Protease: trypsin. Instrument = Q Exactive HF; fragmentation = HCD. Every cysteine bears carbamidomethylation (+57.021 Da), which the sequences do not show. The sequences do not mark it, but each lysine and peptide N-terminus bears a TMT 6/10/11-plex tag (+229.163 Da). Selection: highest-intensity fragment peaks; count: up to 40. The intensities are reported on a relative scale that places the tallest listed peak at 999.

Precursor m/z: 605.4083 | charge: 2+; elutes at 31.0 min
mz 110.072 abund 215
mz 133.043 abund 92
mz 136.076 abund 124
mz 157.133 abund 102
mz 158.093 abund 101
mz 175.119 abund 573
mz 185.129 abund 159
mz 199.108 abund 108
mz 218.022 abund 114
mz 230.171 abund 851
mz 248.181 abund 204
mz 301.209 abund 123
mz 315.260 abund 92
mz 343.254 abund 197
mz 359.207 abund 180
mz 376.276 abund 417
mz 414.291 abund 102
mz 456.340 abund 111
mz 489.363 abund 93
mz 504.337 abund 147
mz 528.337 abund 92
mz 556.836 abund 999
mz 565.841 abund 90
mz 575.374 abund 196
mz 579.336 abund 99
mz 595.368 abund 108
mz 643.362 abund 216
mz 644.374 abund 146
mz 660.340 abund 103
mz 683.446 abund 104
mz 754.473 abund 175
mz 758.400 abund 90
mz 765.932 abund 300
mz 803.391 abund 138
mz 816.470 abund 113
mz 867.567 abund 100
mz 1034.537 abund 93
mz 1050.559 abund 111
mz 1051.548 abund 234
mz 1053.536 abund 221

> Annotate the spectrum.
y1 376.276 | y2 489.363 | y4 683.446 | y5 754.473 | y6 867.567 | b1 343.254 | b2 456.340 | a1 315.260 | immonium H 110.072 | tag ion 230.171

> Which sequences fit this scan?
  LLAGHLK	near certain

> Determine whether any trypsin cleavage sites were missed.
There are none.

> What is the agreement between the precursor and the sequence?
By calculation the m/z is 605.4078, which means an error of +0.8 ppm.

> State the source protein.
Adenine phosphoribosyltransferase (Aprt, P36972), residues 45 to 51; it is shared, with other genes numbering 2.

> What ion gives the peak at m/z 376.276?
The ion y1 gives the peak at m/z 376.276; it corresponds to the last residue (K), charge 1+.